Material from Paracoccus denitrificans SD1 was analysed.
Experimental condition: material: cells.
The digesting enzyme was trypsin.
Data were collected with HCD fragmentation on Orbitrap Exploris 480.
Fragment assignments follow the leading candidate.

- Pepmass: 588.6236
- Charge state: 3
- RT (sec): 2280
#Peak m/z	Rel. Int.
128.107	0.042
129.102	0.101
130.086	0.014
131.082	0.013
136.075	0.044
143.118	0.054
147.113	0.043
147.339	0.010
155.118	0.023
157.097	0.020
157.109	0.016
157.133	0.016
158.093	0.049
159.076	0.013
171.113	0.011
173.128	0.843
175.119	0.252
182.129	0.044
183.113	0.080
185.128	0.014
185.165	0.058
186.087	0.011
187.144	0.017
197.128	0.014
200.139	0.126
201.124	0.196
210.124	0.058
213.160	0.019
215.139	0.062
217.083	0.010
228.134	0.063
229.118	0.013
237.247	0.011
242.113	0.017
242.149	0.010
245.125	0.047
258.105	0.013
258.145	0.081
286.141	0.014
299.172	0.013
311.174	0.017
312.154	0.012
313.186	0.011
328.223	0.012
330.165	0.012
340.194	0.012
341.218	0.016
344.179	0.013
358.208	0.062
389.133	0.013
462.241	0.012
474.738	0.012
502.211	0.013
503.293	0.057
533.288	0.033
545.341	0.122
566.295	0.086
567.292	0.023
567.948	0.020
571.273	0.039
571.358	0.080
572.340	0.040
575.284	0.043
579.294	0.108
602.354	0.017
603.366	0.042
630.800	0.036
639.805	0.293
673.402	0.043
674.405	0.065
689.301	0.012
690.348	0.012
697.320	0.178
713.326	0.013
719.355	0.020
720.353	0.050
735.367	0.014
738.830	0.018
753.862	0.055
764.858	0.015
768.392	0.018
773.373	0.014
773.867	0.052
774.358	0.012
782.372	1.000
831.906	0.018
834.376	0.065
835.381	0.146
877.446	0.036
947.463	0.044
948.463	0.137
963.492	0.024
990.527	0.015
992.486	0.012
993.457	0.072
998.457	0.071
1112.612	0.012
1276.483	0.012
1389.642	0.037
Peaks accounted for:
175.119: y1 +R
566.295: y4 +YLD
993.457: y8
575.284: y9^2+ +R
639.805: y10^2+ +E
697.320: y11^2+ +D
753.862: y12^2+ +I
782.372: y13^2+ +G
831.906: y14^2+ +V
201.124: b2 +TV
258.145: b3 +G
157.109: y1-H2O
158.093: y1-NH3
630.800: y10-H2O^2+
773.373: y13-H2O^2+
773.867: y13-NH3^2+
183.113: b2-H2O
173.128: a2
129.102: int. VG-CO
143.118: int. GI-CO
157.097: int. VG
171.113: int. GI
229.118: int. ID
286.141: int. GID
136.075: imm Y
Sequence: TVGIDERPSQDYLDR
Match confidence: secure, 99%
Modified residues: none
Molecular formula: C74H118N22O28
Monoisotopic mass: 1762.8486 Da
Share of listed intensity explained: 59%
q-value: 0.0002
Source protein: Oxidoreductase alpha (Molybdopterin) subunit (Pden_4009, A1B981)
Residues: 411-425
Observed mass: 1762.849 Da
Order taken from the database: P8-D11, Y12-D14